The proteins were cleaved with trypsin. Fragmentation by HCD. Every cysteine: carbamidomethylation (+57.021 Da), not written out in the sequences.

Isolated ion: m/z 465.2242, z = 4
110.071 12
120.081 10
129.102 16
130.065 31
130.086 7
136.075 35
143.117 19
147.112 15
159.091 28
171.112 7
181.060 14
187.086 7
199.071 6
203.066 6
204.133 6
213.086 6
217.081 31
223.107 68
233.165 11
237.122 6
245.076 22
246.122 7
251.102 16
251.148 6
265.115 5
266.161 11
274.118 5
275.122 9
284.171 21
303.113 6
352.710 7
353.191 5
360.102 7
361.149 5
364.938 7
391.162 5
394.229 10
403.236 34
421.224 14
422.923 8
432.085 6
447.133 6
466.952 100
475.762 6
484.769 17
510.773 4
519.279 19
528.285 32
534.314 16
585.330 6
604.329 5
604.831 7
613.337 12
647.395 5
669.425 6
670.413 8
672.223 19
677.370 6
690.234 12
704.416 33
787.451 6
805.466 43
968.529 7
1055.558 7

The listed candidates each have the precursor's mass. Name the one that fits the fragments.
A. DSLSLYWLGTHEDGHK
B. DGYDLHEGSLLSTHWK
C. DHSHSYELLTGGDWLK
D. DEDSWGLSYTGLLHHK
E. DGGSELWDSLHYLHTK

D = DEDSWGLSYTGLLHHK.

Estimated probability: 99%
Fragment annotation:
y1+ +K 147.112
y2+ +H 284.171
y4+ +LH 534.314
y5+ +L 647.395
y6+ +G 704.416
y6++ 352.710
y7+ +T 805.466
y7++ 403.236
y8+ +Y 968.529
y8++ 484.769
y9+ +S 1055.558
y9++ 528.285
y11++ +GL 613.337
b2+ +DE 245.076
b3+ +D 360.102
b4+ +S 447.133
b6+ +WG 690.234
y1-H2O+ 129.102
y1-NH3+ 130.086
y2-H2O+ 266.161
y7-H2O+ 787.451
y7-H2O++ 394.229
y8-H2O++ 475.762
y9-H2O++ 519.279
y11-H2O++ 604.329
b6-H2O+ 672.223
a2+ 217.081
int(GL-CO) 143.117
int(GL) 171.112
int(DS) 203.066
int(SY-CO) 223.107
int(YT-CO) 237.122
int(SW-CO) 246.122
int(SY) 251.102
int(LH) 251.148
int(YT) 265.115
int(SW) 274.118
int(HH) 275.122
imm H 110.071
imm Y 136.075
imm W 159.091
y11-H2O++ M+1 604.831